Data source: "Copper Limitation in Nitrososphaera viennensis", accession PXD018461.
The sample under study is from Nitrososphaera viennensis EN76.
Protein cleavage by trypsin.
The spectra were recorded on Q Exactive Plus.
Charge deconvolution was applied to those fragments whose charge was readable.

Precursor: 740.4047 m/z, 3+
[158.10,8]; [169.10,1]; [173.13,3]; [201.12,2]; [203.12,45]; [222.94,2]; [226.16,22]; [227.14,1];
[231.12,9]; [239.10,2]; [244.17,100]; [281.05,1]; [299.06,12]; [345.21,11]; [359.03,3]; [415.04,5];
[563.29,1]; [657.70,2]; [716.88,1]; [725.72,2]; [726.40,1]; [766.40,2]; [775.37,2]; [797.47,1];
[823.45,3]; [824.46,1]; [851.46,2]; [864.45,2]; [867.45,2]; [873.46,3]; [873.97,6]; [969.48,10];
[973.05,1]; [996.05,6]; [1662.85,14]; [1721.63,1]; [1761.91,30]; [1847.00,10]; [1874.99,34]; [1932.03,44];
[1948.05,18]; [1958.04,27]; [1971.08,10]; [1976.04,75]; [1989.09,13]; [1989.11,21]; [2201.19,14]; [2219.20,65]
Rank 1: MVPAVERADRNYFIVLTPK (prob. 90%)
Mods: none
Molecular formula: C101H163N27O27S
Precursor error: -0.4 ppm
Intensity explained: 76%
Bonds covered: 8 of 18
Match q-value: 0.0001
Taxon: Nitrososphaera viennensis
Residues whose order the peaks leave open: M1-V2, P3-D9, N11-F13, P18-K19
Peaks accounted for:
* 244.17 = y2
* 345.21 = y3
* 1989.09 = y17
* 231.12 = b2
* 969.48 = b9
* 563.29 = b10 2+
* 775.37 = b13 2+
* 1662.85 = b14
* 1761.91 = b15
* 1874.99 = b16
* 1976.04 = b17
* 226.16 = y2-H2O
* 227.14 = y2-NH3
* 1971.08 = y17-H2O
* 1958.04 = b17-H2O
* 203.12 = a2
* 1847.00 = a16
* 1948.05 = a17
* 2219.20 = precursor
* 169.10 = int PA